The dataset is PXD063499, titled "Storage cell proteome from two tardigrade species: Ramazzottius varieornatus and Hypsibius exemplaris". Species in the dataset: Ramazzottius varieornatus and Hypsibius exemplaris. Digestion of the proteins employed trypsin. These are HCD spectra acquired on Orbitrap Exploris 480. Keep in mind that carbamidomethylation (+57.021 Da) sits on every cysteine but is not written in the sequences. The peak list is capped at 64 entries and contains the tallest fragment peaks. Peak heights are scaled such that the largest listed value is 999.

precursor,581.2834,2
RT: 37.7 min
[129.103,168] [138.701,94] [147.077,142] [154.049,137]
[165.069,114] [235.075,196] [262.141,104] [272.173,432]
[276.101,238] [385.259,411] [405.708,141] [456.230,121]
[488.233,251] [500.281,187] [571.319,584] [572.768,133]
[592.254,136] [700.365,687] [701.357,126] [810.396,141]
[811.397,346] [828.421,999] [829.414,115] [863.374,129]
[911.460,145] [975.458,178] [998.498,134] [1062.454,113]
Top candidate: VSM(ox)QEADLPR - 0.99
Modified residues: oxidation on M3; Precursor mass error: +2.3 ppm; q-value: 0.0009; Protein: AB hydrolase-1 domain-containing protein (RvY_04089-1, A0A1D1UR52); Measured neutral mass: 1160.552 Da
Peak assignments: 235.075: int. SM(ox), 272.173: y(2), 276.101: int. M(ox)Q, 385.259: y(3), 405.708: y(7)-H2O++, 456.230: y(8)-CH4SO++, 488.233: y(8)++, 500.281: y(4), 571.319: y(5), 572.768: prec-NH3++, 700.365: y(6), 811.397: y(7)-NH3, 828.421: y(7), 911.460: y(8)-CH4SO, 975.458: y(8), 998.498: y(9)-CH4SO